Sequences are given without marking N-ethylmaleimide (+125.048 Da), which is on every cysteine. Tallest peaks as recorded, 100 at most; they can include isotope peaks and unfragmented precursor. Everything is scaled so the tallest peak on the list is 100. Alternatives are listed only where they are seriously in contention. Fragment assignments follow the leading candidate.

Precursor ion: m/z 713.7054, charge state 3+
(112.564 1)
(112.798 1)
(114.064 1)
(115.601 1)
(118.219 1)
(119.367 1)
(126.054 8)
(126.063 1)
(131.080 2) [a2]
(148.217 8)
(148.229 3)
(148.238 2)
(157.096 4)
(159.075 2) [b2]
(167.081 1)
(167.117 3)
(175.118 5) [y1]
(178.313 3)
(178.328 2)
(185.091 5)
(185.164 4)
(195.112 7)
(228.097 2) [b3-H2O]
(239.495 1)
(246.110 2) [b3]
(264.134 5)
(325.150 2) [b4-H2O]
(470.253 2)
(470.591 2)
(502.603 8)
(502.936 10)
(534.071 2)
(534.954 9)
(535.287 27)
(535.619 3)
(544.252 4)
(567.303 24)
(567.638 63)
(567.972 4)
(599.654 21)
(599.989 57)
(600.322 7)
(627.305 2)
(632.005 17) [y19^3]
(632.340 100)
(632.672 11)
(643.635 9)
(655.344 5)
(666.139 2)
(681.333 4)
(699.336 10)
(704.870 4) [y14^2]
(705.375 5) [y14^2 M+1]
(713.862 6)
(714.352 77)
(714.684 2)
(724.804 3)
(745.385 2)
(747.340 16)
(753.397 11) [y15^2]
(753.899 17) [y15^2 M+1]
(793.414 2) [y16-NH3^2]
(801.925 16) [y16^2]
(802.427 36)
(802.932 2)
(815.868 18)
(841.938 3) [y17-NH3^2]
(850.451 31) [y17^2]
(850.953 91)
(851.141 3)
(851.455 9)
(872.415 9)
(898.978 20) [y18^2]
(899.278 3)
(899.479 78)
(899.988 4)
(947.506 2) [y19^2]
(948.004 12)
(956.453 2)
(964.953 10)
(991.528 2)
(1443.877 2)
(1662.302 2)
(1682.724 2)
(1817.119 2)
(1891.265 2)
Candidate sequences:
* SASPPPPPPPSQQGQGAGLGRR	0.90
Modified residues: none; Precursor error: -1.7 ppm; Backbone bonds with an ion: 8 of 21; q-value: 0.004; Cleavage: one end was not made by the enzyme

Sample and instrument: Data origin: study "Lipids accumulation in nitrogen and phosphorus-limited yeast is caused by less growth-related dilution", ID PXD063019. Species in the dataset: Yarrowia lipolytica and Rhodotorula toruloides. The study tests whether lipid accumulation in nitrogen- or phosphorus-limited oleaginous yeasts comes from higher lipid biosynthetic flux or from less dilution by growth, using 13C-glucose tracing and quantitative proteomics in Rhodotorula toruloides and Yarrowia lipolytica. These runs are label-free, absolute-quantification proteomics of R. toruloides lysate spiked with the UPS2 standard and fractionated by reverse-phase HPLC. Conditions of this sample: strain: IFO0880; material: cells; method: label-free data-dependent acquisition, Orbitrap Fusion Lumos. Digestion: trypsin. The fragmentation method was HCD.